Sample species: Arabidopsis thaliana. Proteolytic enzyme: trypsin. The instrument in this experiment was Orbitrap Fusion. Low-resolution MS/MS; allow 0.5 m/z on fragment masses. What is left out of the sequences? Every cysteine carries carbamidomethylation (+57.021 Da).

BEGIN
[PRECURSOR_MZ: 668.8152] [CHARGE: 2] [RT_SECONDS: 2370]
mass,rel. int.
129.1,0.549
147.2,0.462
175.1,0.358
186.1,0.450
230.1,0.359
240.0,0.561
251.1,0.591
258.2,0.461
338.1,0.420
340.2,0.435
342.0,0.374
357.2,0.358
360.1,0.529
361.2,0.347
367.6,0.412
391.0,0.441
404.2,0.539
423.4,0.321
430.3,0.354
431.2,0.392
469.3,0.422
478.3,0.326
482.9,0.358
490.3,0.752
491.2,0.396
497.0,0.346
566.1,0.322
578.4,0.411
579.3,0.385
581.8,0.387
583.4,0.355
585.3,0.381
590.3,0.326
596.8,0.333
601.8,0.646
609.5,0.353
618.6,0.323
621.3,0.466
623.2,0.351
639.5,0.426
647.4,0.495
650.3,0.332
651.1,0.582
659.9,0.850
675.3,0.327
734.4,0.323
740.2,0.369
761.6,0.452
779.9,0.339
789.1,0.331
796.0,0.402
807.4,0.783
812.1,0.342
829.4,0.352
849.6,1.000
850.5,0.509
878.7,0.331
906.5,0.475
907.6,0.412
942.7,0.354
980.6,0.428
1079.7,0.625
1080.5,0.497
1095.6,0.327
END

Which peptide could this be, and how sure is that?
1. QEVMDLMAQSGK: 0.99

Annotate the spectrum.
147.2: y1 | 490.3: y5 | 621.3: y6 | 734.4: y7 | 849.6: y8 | 980.6: y9 | 1079.7: y10 | 258.2: b2 | 357.2: b3 | 340.2: b3-NH3 | 585.3: b5-H2O | 659.9: precursor-H2O^2 | 850.5: y8 isotope | 1080.5: y10 isotope

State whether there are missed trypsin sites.
No missed cleavages.

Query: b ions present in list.
b2 and b3.